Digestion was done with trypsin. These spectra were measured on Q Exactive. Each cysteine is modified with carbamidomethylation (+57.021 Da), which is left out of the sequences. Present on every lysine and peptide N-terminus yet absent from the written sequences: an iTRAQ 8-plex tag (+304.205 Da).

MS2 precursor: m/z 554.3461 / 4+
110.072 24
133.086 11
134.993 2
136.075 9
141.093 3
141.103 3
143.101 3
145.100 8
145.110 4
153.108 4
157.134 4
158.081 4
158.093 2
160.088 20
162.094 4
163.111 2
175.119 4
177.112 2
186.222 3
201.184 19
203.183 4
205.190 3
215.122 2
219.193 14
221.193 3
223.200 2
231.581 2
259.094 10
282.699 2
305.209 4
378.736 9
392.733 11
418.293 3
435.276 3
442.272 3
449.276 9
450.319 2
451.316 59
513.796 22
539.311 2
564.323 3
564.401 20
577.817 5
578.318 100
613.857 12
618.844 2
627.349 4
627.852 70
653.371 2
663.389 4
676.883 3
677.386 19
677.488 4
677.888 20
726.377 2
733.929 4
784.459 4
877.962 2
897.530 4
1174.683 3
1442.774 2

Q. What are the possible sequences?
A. ALTGHLEEVVLALLK (prob. 0.99)

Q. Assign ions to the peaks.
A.
110.072 → H immonium
259.094 → EE internal
305.209 → whole tag
392.733 → b5++
449.276 → b6++
451.316 → y1
513.796 → b7++
564.401 → y2
578.318 → b8++
618.844 → b9-H2O++
627.852 → b9++
677.386 → b10++
677.488 → y3
677.888 → b10++ 13C
733.929 → b11++
784.459 → b5

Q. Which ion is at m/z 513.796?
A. That's b7++ at m/z 513.796, in other words the first 7 residues (ALTGHLE), charge 2+.